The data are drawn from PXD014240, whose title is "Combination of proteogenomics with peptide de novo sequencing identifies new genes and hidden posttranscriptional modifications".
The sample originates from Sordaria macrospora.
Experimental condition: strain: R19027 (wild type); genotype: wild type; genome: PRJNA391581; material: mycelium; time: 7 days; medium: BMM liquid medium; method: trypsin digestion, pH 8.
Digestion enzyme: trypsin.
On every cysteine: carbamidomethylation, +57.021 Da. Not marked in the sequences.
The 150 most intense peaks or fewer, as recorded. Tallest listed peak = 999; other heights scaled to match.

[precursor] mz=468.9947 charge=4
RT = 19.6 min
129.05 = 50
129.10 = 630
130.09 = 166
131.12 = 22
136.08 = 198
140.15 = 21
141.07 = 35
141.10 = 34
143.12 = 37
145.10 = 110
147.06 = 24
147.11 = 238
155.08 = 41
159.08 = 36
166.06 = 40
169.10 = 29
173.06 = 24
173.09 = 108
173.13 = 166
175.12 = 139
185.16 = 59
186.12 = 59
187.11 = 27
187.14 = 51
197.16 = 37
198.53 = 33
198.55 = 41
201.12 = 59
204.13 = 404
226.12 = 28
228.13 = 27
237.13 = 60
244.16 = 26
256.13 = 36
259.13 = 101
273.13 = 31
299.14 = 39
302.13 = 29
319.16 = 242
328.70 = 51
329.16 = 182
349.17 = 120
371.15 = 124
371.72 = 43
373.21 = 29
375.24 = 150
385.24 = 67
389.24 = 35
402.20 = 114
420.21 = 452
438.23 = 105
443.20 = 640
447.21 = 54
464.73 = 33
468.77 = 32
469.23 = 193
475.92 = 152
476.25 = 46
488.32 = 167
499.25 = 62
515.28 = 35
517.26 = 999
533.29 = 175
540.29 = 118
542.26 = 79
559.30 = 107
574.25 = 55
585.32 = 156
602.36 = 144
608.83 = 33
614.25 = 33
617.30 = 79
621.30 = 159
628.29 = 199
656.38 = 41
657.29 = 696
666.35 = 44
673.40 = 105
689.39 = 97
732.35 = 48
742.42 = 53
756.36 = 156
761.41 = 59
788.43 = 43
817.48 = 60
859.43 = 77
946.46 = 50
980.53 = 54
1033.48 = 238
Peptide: RGDNVDVHYKGVLTN[Deamidated]GK
Conf.: almost certain
Modified residues: deamidation on N15 | Calculated monoisotopic mass: 1871.9490 Da | Error: +0.4 ppm | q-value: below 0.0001
What each peak is:
129.10 → y1-H2O+
130.09 → y1-NH3+
136.08 → imm Y
147.11 → y1+
186.12 → y2-H2O+
187.11 → y2-NH3+
204.13 → y2+
237.13 → internal-VH
302.13 → y3-NH3+
319.16 → y3+
329.16 → b3+
373.21 → y10+++
402.20 → y4-H2O+
420.21 → y4+
443.20 → b4+
447.21 → b8++
464.73 → precursor-NH3++++
515.28 → y5-H2O+
533.29 → y5+
542.26 → b5+
559.30 → y10++
608.83 → y11++
621.30 → b11++
657.29 → b6+
666.35 → y12++
689.39 → y7+
756.36 → b7+
817.48 → y8+
980.53 → y9+